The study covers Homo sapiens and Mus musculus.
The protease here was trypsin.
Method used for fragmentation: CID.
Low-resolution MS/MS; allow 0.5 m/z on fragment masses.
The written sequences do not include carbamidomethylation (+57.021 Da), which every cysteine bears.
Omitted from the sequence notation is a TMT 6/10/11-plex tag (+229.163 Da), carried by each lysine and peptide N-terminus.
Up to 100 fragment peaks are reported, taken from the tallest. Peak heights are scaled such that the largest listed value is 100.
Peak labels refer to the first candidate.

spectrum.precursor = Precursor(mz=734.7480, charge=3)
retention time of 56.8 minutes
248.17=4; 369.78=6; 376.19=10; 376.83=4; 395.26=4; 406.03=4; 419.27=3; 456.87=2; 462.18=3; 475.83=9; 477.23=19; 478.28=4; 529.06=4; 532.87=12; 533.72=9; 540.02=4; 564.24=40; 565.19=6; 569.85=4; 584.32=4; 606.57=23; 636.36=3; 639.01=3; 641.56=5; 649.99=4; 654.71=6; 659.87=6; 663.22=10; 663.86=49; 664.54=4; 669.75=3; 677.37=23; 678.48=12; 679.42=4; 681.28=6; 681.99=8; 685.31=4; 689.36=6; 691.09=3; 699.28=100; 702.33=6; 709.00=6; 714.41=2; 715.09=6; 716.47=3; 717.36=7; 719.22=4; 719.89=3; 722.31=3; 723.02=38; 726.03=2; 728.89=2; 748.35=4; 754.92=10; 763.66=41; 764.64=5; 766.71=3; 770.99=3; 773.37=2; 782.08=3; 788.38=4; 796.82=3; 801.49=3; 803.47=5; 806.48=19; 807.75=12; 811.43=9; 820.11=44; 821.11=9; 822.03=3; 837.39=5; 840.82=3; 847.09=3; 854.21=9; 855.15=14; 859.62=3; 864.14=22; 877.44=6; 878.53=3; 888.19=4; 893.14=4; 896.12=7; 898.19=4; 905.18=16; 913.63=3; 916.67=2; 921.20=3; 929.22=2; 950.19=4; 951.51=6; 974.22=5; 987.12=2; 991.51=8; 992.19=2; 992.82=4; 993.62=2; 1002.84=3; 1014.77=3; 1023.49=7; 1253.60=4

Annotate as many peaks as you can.
376.19: y1
477.23: y2
564.24: y3
677.37: y4
806.48: y5
877.44: y6
991.51: y7
569.85: y8 2+
681.28: b4
837.39: b6
475.83: b7 2+
532.87: b8 2+
606.57: b9 2+
663.86: b10 2+
699.28: b11 2+
763.66: b12 2+
820.11: b13 2+
788.38: y5-H2O
905.18: b15-H2O 2+
811.43: b13-NH3 2+ or b13-H2O 2+
478.28: y2 iso1
565.19: y3 iso1
678.48: y4 iso1
878.53: y6 iso1

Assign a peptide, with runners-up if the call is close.
VQSHGVLNFNAELSTK
Confidence: firm, 99%
Close rivals: none

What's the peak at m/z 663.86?
The m/z 663.86 peak is b10 2+, meaning the first 10 residues (VQSHGVLNFN), charge 2+.

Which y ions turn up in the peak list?
y1, y2, y3, y4, y5, y6, y7 and y8.

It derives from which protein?
E3 ubiquitin-protein ligase RNF213 (Rnf213, E9Q555, Mus musculus), residues 4599 to 4614 (shared; other genes: 1).